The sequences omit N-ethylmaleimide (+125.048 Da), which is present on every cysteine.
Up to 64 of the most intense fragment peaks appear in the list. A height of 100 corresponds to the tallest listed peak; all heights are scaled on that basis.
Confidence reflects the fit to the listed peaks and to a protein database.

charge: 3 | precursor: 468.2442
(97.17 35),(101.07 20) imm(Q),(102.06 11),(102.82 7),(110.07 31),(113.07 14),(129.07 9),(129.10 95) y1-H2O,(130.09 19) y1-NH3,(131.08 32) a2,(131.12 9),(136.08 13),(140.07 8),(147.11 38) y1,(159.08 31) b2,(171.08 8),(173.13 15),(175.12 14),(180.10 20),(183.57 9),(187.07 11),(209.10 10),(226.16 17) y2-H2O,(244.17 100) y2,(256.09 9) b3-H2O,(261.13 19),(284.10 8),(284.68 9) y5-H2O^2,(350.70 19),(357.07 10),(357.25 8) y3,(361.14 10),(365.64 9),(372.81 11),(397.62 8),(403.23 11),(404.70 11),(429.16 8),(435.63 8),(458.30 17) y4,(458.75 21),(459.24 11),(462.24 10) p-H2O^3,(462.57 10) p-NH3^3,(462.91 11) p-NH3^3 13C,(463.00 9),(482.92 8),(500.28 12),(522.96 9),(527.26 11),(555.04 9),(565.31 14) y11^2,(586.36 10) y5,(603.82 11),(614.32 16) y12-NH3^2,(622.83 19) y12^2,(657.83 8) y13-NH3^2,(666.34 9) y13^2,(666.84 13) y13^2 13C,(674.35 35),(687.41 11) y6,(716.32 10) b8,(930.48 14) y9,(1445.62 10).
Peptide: ASDAKN(deam)GATQTIPK
Assignment confidence: 95%
Modifications: deamidation on N6; Formula: C58H99N17O23; Calculated mass: 1401.7100 Da; Precursor mass error: +0.6 ppm; Matched intensity: 52%; Species: Drosophila melanogaster; Neutral mass: 1401.711 Da

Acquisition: The biological source of the sample is Drosophila melanogaster. Sample conditions: strain: S2R+; material: cells; genotype: control knockdown (lacZ dsRNA). Digestion protease: trypsin. The instrument was Q Exactive Plus, and the fragmentation method was HCD.